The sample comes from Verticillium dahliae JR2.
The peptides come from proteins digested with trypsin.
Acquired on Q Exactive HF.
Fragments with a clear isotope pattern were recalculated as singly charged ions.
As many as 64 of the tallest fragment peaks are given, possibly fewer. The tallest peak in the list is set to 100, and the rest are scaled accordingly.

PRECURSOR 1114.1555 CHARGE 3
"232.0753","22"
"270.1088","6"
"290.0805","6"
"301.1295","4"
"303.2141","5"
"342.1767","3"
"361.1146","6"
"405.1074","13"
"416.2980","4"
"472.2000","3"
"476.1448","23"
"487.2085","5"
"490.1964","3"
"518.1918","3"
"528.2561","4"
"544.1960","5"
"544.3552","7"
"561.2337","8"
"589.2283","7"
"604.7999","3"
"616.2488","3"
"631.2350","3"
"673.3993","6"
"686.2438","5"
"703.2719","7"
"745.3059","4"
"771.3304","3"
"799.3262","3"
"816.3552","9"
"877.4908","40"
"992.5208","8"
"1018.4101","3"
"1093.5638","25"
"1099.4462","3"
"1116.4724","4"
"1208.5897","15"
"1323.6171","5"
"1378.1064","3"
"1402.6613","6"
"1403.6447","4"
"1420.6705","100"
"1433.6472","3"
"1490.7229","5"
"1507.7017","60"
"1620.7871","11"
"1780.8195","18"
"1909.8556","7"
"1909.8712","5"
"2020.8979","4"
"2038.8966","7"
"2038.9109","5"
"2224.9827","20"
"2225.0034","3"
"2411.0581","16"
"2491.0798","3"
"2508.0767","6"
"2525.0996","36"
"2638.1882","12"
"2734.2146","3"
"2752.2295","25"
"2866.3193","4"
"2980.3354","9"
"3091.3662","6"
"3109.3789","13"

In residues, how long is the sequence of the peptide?
27 amino acid residues.

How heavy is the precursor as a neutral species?
Taking the proton mass 1.00728 off the m/z and then multiplying by 3 gives 3339.445 Da.

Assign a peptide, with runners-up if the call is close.
AC(cam)EDININWWEEC(cam)LSPDDTDGFEQIKR - 0.99

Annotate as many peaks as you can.
b2 232.0753
internal-C(cam)E 290.0805
internal-NW 301.1295
y2 303.2141
internal-NIN 342.1767
b3 361.1146
internal-C(cam)ED 405.1074
y3 416.2980
internal-EDIN 472.2000
b4 476.1448
internal-NWW 487.2085
internal-EC(cam)LS 490.1964
internal-C(cam)EDI 518.1918
internal-NINW 528.2561
y4 544.3552
a5 561.2337
b5 589.2283
y10^2 604.7999
internal-NWWE 616.2488
y5 673.3993
b6-17 686.2438
b6 703.2719
b7-17 799.3262
b7 816.3552
y7 877.4908
y8 992.5208
y9 1093.5638
b9-17 1099.4462
b9 1116.4724
y10 1208.5897
y11 1323.6171
y12-18 1402.6613
y12-17 1403.6447
y12 1420.6705
y13 1507.7017
y14 1620.7871
y15 1780.8195
y16 1909.8556
y17-18 2020.8979
y17 2038.8966
y18 2224.9827
y19 2411.0581
y20-17 2508.0767
y20 2525.0996
y21 2638.1882
y22-18 2734.2146
y22 2752.2295
y24 2980.3354
y25-18 3091.3662
y25 3109.3789

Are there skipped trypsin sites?
Yes: after K26 (1 in all).

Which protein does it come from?
Mandelate racemase/muconate lactonizing enzyme C-terminal domain-containing protein (VDGE_06701, A0A444RVY2), residues 238 to 264 (shared; other genes: 1).